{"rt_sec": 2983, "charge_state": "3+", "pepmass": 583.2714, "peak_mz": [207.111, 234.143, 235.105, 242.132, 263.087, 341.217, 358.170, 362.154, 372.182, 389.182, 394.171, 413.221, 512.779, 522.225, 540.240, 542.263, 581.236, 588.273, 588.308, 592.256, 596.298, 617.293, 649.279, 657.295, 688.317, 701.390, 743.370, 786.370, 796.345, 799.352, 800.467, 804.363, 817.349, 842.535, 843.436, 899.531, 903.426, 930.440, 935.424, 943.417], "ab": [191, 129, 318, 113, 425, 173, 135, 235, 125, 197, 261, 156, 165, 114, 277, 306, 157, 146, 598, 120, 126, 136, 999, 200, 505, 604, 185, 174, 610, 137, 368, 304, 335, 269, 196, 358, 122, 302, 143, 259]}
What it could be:
1. AGATGQAFTFFGDQDSK | 90%
Calculated mass: 1746.7849 Da; Precursor mass error: +4.3 ppm; Cleavages seen: 6 of 16; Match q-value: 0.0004; Observed mass: 1746.792 Da
Explained peaks:
234.143,y2
358.170,b5
540.240,b7-NH3
592.256,y5
649.279,y6
796.345,y7
935.424,b10-NH3
943.417,y8

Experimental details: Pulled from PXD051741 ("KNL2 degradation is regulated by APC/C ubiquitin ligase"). Sample species: Arabidopsis thaliana. The sample: extract: IgG bead affinity purification, in-gel tryptic digest. Peptides were produced with trypsin as the protease. Instrument for these spectra: maXis.